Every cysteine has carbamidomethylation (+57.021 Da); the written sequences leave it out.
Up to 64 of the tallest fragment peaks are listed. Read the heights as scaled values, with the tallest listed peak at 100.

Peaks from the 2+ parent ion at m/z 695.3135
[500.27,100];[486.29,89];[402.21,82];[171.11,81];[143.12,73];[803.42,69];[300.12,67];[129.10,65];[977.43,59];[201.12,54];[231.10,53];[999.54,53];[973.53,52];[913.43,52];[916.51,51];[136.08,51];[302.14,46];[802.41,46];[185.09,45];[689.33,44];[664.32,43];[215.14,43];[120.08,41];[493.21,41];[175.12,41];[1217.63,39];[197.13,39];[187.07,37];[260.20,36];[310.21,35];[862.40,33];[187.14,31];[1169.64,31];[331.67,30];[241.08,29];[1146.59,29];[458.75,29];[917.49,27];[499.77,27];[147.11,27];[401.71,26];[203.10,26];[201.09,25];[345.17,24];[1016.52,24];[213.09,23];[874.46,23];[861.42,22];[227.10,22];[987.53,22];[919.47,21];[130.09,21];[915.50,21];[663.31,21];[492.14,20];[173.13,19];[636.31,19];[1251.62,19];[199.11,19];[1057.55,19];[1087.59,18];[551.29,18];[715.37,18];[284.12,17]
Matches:
#1 [+42.0106]-AADIDM[+15.9949]NDPELK | 99%
Calculated monoisotopic mass: 1388.6130 Da
Backbone bonds with an ion: 8 of 11
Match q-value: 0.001
Precursor neutral mass: 1388.612 Da
Order taken from the database: A1-A2, N7-D8, P9-E10
Fragment assignments:
129.10  y1-H2O
130.09  y1-NH3
147.11  y1
185.09  b2
260.20  y2
300.12  b3
486.29  y4
715.37  y6
862.40  y7
913.43  y8-CH4SO
977.43  y8

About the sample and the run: The digest was prepared with trypsin. These spectra were measured on Q Exactive HF.